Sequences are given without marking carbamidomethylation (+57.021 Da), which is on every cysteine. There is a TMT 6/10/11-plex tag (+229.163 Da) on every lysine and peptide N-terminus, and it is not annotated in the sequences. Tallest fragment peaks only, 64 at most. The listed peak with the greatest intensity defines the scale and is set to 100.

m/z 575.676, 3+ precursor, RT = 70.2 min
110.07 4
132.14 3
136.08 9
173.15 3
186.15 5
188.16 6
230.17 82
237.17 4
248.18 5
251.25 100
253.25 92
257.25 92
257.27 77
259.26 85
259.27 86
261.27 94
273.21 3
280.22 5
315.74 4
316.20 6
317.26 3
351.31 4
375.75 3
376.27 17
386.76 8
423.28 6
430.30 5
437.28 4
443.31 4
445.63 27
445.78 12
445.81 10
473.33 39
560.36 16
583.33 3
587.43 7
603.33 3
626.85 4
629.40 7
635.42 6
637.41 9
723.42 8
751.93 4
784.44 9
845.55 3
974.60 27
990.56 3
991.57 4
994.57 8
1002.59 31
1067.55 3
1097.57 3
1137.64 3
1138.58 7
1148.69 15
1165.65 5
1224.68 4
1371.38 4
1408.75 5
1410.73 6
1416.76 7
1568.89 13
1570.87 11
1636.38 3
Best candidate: KAGGTEYSPK
Confidence: probable
Modifications: only the fixed ones
Elemental formula: C69[13C]12H132N15[15N]3O22
Bonds covered: 8 of 9
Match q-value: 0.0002
Precursor neutral mass: 1724.006 Da
Assigned peaks:
- cleaved tag, 230.17
- y2, 473.33
- b6, 1002.59
- a6, 974.60
- y1, 376.27
- y3, 560.36
- imm. Y, 136.08
- y4, 723.42
- b4(2+), 386.76
- b1, 587.43
- y9, 1138.58
- b7, 1165.65
- b5(2+), 437.28
- y2(2+), 237.17
- b8(2+), 626.85
- y8, 1067.55
- b7(2+), 583.33

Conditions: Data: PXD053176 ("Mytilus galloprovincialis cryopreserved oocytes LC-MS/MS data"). Sample origin: Mytilus galloprovincialis. The sample: material: oocytes; multiplexed conditions: seawater control, DMSO 1.5 M, ethylene glycol 1.5 M, each cryoprotectant with flash freezing or monitored slow freezing; fraction: 5. Digestion enzyme: trypsin. What were the spectra measured on? LTQ Orbitrap Elite.